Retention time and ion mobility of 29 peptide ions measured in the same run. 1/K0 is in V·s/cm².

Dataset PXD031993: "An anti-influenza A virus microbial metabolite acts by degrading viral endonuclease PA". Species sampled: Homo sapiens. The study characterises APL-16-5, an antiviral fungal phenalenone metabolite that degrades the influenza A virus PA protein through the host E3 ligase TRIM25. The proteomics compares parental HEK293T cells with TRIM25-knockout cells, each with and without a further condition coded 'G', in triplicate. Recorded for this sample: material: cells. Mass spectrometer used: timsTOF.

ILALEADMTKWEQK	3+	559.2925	59.4	0.847
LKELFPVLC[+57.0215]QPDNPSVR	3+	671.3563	59.3	0.895
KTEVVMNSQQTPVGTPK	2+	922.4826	21.0	1.120
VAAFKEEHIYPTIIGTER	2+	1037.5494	45.6	1.234
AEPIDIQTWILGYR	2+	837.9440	83.8	1.052
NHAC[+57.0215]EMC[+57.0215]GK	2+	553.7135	6.5	0.880
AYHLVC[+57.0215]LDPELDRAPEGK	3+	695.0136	45.1	0.959
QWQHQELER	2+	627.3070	12.5	0.943
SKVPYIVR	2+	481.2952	21.5	0.845
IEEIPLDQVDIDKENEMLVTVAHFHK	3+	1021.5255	72.5	1.158
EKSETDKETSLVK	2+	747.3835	8.2	1.017
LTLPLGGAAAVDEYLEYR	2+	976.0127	82.1	1.213
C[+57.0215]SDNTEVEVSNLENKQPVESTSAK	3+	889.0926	31.1	0.993
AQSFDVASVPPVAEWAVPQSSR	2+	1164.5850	76.8	1.276
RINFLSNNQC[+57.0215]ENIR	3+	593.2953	33.8	0.822
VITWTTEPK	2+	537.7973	34.3	0.886
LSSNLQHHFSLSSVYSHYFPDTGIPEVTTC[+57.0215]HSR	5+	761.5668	61.7	1.039
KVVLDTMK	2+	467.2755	15.6	0.839
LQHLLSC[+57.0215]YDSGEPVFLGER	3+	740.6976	58.4	0.910
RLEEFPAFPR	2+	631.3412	46.1	0.952
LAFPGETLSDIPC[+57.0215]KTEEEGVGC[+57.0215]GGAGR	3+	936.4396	56.7	1.030
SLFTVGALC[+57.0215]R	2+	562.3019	56.4	0.892
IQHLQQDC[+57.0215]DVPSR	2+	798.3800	13.5	1.050
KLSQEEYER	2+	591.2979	8.1	0.932
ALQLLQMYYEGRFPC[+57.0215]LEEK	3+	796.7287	78.6	0.972
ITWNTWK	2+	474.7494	44.8	0.784
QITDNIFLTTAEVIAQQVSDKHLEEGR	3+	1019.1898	87.9	1.143
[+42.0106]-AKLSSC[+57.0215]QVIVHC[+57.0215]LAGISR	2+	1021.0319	69.8	1.201
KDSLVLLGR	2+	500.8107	34.6	0.855